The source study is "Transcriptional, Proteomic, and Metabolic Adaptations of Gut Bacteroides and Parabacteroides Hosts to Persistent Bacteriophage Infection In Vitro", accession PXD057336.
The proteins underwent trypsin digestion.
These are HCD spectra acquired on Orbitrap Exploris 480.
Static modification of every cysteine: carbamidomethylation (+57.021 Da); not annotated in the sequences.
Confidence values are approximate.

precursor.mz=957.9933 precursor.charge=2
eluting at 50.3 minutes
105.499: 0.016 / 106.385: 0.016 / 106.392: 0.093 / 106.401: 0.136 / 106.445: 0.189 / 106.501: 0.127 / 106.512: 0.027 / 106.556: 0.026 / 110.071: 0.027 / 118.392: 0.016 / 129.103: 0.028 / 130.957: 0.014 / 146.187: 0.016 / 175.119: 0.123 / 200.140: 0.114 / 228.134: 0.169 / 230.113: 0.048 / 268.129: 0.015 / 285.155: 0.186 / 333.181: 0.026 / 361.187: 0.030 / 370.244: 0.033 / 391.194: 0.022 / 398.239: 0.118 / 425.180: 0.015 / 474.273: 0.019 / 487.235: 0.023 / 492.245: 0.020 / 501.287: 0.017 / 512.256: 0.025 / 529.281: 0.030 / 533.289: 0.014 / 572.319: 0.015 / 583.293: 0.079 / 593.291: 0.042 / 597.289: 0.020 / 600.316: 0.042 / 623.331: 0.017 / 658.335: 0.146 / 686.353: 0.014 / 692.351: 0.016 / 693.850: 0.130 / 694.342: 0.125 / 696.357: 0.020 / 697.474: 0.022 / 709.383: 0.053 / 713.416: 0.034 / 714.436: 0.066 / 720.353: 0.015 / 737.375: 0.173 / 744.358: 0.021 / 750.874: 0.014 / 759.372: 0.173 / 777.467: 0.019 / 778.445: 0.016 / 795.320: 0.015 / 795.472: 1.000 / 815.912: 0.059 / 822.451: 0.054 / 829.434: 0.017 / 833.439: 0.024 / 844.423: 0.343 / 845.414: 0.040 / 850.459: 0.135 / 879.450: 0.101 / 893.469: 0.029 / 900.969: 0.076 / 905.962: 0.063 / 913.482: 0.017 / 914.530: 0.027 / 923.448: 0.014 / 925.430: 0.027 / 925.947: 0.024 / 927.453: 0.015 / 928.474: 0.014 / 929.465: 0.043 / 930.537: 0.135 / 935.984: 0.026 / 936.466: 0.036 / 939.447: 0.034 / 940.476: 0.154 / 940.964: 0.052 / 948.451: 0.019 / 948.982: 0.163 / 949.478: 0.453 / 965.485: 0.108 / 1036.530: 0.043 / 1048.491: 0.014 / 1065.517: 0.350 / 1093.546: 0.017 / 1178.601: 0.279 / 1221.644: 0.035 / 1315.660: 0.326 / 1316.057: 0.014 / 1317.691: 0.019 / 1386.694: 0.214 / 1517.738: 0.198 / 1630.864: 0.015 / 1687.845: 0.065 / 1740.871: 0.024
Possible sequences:
  NIGIMAHIDAGKTTTSER (99%)
Formula: C79H135N25O28S
Calculated mass: 1913.9629 Da
Mass error: +4.8 ppm
Matched intensity: 62%
Bond coverage: 16 of 17
Order not fixed by the main ion series: S16-E17
Fragment ions: H immonium (110.071), y1 (175.119), a2 (200.140), b2 (228.134), b3-NH3 (268.129), b3 (285.155), a4 (370.244), y3 (391.194), b4 (398.239), y4 (492.245), a5 (501.287), b5-NH3 (512.256), b5 (529.281), a6 (572.319), b6-NH3 (583.293), y5 (593.291), b6 (600.316), y12++ (658.335), y13++ (693.850), y6 (694.342), a7 (709.383), b7-NH3 (720.353), b7 (737.375), y14++ (759.372), y15++ (815.912), b8-NH3 (833.439), y16++ (844.423), b8 (850.459), y8 (879.450), y17++ (900.969), b9-NH3 (948.451), parent-H2O++ (948.982), parent-NH3++ (949.478), b9 (965.485), b10 (1036.530), y10-NH3 (1048.491), y10 (1065.517), b11 (1093.546), y11 (1178.601), b12 (1221.644), y12 (1315.660), y13 (1386.694), y14 (1517.738), y16 (1687.845), b17 (1740.871)